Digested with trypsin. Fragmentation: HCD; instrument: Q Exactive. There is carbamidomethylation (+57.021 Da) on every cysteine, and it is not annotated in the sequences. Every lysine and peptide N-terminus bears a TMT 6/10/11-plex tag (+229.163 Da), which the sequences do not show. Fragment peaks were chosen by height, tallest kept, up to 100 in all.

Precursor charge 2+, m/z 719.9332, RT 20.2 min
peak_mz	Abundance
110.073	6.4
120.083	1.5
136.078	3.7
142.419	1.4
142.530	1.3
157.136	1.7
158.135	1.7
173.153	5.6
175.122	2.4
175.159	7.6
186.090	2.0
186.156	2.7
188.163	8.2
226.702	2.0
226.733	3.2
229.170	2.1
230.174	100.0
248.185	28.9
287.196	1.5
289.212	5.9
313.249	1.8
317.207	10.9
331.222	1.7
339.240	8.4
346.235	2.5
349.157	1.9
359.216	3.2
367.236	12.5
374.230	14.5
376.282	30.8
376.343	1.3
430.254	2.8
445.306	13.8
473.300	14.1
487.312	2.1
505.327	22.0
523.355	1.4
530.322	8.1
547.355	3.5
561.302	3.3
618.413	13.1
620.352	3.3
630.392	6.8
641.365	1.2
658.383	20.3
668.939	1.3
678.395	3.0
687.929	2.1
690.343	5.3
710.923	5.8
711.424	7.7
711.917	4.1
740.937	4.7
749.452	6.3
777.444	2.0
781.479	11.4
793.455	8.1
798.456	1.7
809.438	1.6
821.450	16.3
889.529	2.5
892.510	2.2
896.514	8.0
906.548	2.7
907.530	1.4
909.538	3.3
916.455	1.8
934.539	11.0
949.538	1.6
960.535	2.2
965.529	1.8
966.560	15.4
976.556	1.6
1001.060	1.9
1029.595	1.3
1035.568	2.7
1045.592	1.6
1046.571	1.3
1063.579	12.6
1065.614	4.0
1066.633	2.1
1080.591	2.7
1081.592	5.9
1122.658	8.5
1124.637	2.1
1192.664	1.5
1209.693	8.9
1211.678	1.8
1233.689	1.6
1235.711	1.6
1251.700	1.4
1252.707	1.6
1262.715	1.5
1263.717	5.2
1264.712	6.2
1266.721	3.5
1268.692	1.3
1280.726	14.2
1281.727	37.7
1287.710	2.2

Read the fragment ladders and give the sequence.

The precursor at m/z 719.9332, charge 2+, has a neutral mass of 1437.852 Da.

From the C-terminus, the y series, with water plus one proton (19.018) as its origin:
y1 376.282: +357.264 = K(+229.16)
y2 505.327: +129.045 = E
y3 618.413: +113.086 = L/I
y4 781.479: +163.066 = Y
y5 909.538: +128.059 = Q
y6 966.560: +57.022 = G
y ion 1122.658: +156.098 = tentatively R, or G + V, order unknown
Subtract the last y ion from the whole peptide (MH+): 316.20 = S with the terminal +229.16

From a start of one proton (1.007), the b ions read from the N-terminal end:
b1 317.207: +316.200 = S with the terminal +229.16
b2 374.230: +57.023 = G
b3 473.300: +99.070 = V
b4 530.322: +57.022 = G
b5 658.383: +128.061 = Q
b6 821.450: +163.067 = Y
b7 934.539: +113.089 = L/I
b8 1063.579: +129.040 = E
MH+ - H2O - last b ion: 357.27 = K(+229.16)

Answer: the peptide is SGVGQYLEK, with calculated mass 1437.823 Da. The ladders do not distinguish L from I.

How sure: 0.99
Fragment ions: 376.282 = y1, 505.327 = y2, 618.413 = y3, 781.479 = y4, 909.538 = y5, 966.560 = y6, 1122.658 = y8, 317.207 = b1, 374.230 = b2, 473.300 = b3, 530.322 = b4, 658.383 = b5, 821.450 = b6, 934.539 = b7, 1063.579 = b8, 487.312 = y2-H2O, 892.510 = y5-NH3, 949.538 = y6-NH3, 289.212 = a1, 346.235 = a2, 445.306 = a3, 630.392 = a5, 793.455 = a6, 906.548 = a7, 710.923 = prec-H2O^2, 711.424 = prec-NH3^2, 349.157 = GQY internal, 136.078 = immonium Y, 230.174 = whole tag, 711.917 = prec-NH3^2 M+1